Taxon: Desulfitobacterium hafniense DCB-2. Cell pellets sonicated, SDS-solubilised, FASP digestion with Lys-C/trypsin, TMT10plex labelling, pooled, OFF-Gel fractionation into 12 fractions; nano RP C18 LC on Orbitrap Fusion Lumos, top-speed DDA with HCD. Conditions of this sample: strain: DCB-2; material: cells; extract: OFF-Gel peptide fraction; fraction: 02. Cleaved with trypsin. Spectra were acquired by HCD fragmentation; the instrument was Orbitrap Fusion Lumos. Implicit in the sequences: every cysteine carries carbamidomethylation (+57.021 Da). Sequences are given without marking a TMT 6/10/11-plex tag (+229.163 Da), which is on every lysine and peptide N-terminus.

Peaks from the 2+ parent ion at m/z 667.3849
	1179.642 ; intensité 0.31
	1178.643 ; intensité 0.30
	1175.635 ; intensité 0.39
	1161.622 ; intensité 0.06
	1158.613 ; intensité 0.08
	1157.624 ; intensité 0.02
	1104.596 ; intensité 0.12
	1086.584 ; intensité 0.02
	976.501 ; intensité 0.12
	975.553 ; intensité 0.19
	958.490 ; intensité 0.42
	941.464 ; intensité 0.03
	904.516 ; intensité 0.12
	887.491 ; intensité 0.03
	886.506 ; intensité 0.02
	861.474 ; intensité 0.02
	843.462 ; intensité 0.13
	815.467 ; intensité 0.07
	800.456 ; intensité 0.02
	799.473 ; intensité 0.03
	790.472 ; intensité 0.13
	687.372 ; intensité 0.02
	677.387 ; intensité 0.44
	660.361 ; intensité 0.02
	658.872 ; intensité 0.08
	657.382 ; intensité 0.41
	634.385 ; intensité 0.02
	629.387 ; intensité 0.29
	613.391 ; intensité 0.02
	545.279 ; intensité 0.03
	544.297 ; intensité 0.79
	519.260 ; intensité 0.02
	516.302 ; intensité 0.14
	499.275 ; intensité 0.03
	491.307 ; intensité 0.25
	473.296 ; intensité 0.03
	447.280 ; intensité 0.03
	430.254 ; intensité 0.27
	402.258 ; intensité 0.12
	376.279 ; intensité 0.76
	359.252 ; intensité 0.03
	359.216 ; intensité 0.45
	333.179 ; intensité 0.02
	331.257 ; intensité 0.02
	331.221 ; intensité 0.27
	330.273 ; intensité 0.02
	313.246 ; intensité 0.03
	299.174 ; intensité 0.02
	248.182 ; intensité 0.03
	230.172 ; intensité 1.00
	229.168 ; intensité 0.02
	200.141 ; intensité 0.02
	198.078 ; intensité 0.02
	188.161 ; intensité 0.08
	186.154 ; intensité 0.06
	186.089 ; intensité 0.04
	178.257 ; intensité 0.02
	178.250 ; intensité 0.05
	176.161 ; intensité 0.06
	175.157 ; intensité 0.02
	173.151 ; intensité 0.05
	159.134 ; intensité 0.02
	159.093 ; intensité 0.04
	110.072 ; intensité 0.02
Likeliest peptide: EANIWDK - 0.99
Formula: C55[13C]8H98N12[15N]2O17; Calculated mass: 1332.7443 Da; Error: +8.2 ppm; Explained intensity: 75%; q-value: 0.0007; Order not shown by the fragments: none
Peak labels: imm(W) at 159.093, int AN at 186.089, cleaved tag at 230.172, int ANI at 299.174, a1 at 331.221, b1 at 359.216, y1-NH3 at 359.252, y1 at 376.279, a2 at 402.258, b2 at 430.254, y2-H2O at 473.296, y2 at 491.307, a3 at 516.302, b3 at 544.297, a4 at 629.387, b4 at 657.382, parent-NH3 2+ at 658.872, y3-NH3 at 660.361, y3 at 677.387, y4 at 790.472, a5 at 815.467, b5 at 843.462, y5-H2O at 886.506, y5-NH3 at 887.491, y5 at 904.516, b6-NH3 at 941.464, b6 at 958.490, y6 at 975.553